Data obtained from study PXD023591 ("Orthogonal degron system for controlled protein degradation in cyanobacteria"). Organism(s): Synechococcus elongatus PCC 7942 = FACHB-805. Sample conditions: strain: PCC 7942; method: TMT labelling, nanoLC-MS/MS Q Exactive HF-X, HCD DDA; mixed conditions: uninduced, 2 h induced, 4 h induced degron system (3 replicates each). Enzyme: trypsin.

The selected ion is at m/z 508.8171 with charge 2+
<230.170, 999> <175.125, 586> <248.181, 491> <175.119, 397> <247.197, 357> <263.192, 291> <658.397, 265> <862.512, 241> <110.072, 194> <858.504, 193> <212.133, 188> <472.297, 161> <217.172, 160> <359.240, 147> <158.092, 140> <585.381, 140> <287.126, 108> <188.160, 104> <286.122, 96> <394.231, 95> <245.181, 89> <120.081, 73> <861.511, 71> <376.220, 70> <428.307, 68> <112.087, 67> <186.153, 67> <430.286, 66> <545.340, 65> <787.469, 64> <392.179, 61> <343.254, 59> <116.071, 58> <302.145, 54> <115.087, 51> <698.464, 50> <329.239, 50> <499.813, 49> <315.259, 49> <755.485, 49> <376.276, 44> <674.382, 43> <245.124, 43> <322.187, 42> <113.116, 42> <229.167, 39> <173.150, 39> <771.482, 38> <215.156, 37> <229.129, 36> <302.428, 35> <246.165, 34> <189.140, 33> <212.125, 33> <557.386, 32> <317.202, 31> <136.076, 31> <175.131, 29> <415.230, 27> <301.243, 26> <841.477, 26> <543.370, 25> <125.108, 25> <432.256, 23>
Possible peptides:
#1 [+229.1629]-LELLGSR, almost certain
Modified residues: a TMT 6/10/11-plex tag on the N-terminus
Formula: C42[13C]4H82N11[15N]O13
Monoisotopic mass: 1015.6229 Da
Mass error: -3.2 ppm
Matched intensity: 33%
Cleavages seen: 6 of 6
Observed mass: 1015.620 Da
Peak identities:
<230.170, 999>[whole tag] <175.125, 586>[n/a] <248.181, 491>[n/a] <175.119, 397>[y1] <247.197, 357>[n/a] <263.192, 291>[n/a] <658.397, 265>[n/a] <862.512, 241>[n/a] <110.072, 194>[n/a] <858.504, 193>[n/a] <212.133, 188>[n/a] <472.297, 161>[b2] <217.172, 160>[n/a] <359.240, 147>[n/a] <158.092, 140>[y1-NH3] <585.381, 140>[b3] <287.126, 108>[n/a] <188.160, 104>[n/a] <286.122, 96>[n/a] <394.231, 95>[n/a] <245.181, 89>[n/a] <120.081, 73>[n/a] <861.511, 71>[n/a] <376.220, 70>[n/a] <428.307, 68>[n/a] <112.087, 67>[immonium R-NH3] <186.153, 67>[n/a] <430.286, 66>[n/a] <545.340, 65>[y5] <787.469, 64>[n/a] <392.179, 61>[n/a] <343.254, 59>[b1] <116.071, 58>[n/a] <302.145, 54>[y3-NH3] <115.087, 51>[n/a] <698.464, 50>[b4] <329.239, 50>[n/a] <499.813, 49>[parent-H2O^2] <315.259, 49>[a1] <755.485, 49>[b5] <376.276, 44>[n/a] <674.382, 43>[y6] <245.124, 43>[y2-NH3] <322.187, 42>[n/a] <113.116, 42>[n/a] <229.167, 39>[n/a] <173.150, 39>[n/a] <771.482, 38>[n/a] <215.156, 37>[n/a] <229.129, 36>[n/a] <302.428, 35>[n/a] <246.165, 34>[n/a] <189.140, 33>[n/a] <212.125, 33>[n/a] <557.386, 32>[a3] <317.202, 31>[n/a] <136.076, 31>[n/a] <175.131, 29>[n/a] <415.230, 27>[y4-NH3] <301.243, 26>[n/a] <841.477, 26>[n/a] <543.370, 25>[n/a] <125.108, 25>[n/a] <432.256, 23>[y4]